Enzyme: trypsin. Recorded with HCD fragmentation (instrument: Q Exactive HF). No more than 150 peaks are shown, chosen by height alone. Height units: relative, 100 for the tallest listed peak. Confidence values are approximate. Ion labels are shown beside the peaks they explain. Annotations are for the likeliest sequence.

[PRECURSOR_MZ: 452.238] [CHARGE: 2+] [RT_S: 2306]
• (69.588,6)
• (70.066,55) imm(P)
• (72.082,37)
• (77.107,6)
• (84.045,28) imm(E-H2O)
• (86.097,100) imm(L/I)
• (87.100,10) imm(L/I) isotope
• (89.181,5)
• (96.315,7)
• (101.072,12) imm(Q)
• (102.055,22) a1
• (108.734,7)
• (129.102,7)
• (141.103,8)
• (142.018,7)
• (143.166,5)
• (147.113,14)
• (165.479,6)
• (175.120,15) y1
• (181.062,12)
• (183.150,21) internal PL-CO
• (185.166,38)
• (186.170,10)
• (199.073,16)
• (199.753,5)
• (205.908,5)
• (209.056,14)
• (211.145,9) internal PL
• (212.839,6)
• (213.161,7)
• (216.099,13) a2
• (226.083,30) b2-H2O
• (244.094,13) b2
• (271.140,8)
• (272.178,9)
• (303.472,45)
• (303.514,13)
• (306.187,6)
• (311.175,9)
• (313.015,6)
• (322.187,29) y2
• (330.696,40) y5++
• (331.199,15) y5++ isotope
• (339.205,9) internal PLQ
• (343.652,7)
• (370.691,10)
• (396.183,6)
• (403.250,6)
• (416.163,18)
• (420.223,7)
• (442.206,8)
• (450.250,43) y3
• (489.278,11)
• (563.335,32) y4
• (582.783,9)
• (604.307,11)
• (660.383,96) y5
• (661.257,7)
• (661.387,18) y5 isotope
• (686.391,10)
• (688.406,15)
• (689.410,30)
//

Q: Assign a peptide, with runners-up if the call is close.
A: ENPLQFR (0.98)

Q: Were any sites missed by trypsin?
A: No, none.

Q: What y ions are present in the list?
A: y1, y2, y3, y4 and y5.

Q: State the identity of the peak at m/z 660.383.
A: The peak at m/z 660.383 comes from y5, that is, the last 5 residues (PLQFR), charge 1+.

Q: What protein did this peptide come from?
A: Moesin/ezrin/radixin homolog 1 (Moe, P46150), residues 74 to 80; the same sequence is also encoded elsewhere (other genes: 1).